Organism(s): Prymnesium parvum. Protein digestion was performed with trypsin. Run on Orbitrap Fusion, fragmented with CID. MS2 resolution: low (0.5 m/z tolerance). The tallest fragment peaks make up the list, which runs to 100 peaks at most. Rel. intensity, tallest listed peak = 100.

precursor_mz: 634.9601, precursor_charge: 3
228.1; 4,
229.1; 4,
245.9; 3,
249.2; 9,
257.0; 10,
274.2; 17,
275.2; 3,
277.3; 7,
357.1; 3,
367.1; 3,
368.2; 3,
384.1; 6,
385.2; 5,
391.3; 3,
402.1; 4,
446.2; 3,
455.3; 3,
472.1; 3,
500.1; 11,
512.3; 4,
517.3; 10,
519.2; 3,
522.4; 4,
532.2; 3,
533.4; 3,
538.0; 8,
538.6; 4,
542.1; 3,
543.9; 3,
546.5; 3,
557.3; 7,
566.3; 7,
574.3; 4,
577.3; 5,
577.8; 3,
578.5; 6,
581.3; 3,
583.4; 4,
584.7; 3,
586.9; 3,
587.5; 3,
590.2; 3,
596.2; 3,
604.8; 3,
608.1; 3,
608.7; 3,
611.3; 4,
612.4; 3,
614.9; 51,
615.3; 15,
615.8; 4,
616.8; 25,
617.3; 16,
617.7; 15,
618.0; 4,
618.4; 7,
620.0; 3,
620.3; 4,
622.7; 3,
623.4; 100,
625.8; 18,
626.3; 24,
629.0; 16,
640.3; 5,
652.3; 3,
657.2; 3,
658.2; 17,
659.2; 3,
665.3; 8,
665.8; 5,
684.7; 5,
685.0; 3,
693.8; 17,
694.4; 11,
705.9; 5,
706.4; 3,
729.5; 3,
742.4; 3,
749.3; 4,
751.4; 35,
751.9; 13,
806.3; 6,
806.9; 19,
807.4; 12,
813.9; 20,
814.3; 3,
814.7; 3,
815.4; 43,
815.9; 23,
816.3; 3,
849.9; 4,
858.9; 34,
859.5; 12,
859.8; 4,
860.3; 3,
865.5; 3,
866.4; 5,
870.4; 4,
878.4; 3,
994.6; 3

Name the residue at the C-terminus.
Lysine, symbol K.

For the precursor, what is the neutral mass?
In daltons, 1901.858, from (m/z − 1.00728) × 3.

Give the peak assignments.
391.3 y3 | 994.6 y8 | 614.9 y10^2+ | 693.8 y12^2+ | 815.4 y14^2+ | 858.9 y15^2+ | 274.2 b2 | 402.1 b3 | 517.3 b4 | 574.3 b5 | 626.3 b11^2+ | 500.1 b4-NH3 | 658.2 b6-NH3 | 617.3 b11-H2O^2+ | 751.4 y6 or y13^2+ | 629.0 p-H2O^3+ | 659.2 b6-NH3 M+1

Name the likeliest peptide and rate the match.
WSQDGTPHQDVNFPFK
Estimated probability: 0.99

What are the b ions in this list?
b2, b3, b4, b5 and b11.

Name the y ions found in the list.
y3, y8, y10, y12, y14 and y15.

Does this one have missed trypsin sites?
None were missed.